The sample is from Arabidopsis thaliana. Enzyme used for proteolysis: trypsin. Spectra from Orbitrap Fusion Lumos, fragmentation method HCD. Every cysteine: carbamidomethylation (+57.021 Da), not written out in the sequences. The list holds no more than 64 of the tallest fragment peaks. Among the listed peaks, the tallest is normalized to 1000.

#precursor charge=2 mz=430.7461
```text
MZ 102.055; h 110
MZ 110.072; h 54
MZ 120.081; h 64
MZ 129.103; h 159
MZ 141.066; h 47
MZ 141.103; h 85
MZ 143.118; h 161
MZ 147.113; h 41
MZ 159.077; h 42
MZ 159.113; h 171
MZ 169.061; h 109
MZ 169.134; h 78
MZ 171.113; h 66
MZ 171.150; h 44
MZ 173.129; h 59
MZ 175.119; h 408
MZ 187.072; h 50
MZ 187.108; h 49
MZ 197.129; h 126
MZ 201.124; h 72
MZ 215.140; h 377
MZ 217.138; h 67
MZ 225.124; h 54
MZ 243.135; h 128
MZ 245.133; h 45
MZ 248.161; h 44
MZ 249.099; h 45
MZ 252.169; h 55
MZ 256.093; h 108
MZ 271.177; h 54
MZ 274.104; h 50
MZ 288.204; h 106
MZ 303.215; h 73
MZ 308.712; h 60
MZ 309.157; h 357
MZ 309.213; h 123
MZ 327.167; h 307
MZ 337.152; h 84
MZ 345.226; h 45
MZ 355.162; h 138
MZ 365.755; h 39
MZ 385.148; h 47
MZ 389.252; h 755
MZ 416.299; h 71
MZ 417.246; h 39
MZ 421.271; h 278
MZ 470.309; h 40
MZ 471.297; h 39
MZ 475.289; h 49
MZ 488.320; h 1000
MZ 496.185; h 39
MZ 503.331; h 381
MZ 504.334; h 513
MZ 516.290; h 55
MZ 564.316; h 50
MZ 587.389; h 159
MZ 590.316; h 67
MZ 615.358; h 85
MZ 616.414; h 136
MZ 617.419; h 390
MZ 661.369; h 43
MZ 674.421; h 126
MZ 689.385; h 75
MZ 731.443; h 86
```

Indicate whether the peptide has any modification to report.
None to report.

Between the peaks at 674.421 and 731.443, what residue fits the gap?
The interval measures 57.022 and matches glycine (G), residue mass 57.021.

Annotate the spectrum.
* 488.320 = y4
* 389.252 = y3
* 175.119 = y1
* 587.389 = y5
* 355.162 = b4-H2O
* 674.421 = y6
* 102.055 = a1
* 169.061 = b2-H2O
* 256.093 = b3-H2O
* 288.204 = y2
* 731.443 = y7
* 271.177 = y2-NH3
* 187.072 = b2
* 274.104 = b3
* 159.077 = a2
* 470.309 = y4-H2O
* 471.297 = y4-NH3

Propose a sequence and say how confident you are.
EGSVVTLR - confident

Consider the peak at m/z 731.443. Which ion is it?
The ion observed at m/z 731.443 is y7. It represents the last 7 residues (GSVVTLR), charge 1+.